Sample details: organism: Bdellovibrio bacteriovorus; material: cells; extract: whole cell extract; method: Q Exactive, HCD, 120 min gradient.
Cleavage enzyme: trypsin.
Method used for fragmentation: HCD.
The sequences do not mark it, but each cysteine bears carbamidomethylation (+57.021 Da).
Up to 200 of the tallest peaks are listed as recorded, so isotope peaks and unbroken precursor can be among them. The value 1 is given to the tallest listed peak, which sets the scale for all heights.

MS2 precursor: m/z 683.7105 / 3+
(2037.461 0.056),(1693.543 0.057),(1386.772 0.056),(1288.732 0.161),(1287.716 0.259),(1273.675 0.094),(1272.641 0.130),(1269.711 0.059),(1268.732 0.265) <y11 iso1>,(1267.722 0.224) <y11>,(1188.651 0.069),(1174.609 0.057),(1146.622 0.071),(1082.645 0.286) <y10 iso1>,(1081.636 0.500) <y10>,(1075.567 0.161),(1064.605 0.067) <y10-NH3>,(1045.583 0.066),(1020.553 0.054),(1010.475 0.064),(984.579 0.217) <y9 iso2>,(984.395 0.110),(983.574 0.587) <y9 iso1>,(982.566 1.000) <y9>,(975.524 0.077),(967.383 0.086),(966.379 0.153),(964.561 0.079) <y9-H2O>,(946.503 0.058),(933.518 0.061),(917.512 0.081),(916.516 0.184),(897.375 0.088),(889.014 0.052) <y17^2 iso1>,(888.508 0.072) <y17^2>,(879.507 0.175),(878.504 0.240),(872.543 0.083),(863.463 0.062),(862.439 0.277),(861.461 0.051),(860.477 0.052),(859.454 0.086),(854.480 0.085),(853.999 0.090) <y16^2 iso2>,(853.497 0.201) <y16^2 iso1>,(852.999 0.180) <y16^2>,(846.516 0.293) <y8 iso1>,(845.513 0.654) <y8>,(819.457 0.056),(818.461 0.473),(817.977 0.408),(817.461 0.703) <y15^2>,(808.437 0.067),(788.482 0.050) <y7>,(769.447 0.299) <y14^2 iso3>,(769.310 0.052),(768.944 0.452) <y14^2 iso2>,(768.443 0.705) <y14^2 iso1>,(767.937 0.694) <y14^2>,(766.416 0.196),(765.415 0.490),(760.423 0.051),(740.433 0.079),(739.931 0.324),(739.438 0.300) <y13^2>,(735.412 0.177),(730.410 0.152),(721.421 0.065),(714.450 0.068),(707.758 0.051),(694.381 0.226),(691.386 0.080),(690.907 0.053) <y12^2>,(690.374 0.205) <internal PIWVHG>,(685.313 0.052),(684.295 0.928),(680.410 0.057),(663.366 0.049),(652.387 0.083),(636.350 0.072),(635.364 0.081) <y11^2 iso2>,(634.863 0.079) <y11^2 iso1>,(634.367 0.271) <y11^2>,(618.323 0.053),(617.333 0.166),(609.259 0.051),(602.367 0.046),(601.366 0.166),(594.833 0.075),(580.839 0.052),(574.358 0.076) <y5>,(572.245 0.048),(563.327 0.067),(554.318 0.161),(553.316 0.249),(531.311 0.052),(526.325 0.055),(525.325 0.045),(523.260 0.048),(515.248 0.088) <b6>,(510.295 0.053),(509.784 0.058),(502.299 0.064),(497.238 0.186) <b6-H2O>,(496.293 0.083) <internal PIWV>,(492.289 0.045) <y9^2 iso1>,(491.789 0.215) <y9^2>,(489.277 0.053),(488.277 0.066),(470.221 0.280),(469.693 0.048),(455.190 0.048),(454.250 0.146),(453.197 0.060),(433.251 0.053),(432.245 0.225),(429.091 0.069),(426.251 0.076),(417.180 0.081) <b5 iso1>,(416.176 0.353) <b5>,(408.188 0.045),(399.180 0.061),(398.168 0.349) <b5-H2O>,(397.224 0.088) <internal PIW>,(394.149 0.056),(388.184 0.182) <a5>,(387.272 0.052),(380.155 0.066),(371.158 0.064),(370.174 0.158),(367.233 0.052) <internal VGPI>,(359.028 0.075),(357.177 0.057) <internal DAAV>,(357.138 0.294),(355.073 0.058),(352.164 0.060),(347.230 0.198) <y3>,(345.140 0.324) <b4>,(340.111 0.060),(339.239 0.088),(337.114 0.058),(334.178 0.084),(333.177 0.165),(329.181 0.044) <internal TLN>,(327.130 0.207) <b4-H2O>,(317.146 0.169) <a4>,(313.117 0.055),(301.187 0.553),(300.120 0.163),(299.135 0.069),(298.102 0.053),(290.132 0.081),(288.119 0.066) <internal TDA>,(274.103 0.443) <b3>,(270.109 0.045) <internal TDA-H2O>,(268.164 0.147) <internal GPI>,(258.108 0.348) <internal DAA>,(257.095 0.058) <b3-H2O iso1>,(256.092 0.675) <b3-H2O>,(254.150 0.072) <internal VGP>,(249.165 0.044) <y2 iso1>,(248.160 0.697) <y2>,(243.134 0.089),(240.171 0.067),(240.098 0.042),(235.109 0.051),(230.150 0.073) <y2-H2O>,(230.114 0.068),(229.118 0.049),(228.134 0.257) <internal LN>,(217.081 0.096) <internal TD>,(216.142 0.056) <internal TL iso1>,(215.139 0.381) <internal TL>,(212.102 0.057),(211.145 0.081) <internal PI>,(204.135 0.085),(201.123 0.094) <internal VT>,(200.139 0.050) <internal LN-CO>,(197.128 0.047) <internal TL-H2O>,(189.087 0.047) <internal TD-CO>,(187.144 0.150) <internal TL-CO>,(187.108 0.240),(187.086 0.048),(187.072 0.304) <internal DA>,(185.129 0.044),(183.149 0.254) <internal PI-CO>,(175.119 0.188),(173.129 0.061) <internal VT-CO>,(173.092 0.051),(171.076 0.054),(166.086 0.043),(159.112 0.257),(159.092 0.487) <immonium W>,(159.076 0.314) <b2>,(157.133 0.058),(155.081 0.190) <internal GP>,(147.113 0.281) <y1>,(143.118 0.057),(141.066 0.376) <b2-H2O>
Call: GTDAAVGPIWVHGTLNLVTK
How sure: 0.99
Modified residues: none; Matched intensity: 55%; Protein match: DUF3299 domain-containing protein (B9G79_13120, A0A1Z3NAE1); Location: 98-117; Taxon: Bdellovibrio bacteriovorus; Measured neutral mass: 2048.110 Da; Order taken from the database: G1-T2, T14-L15, N16-L17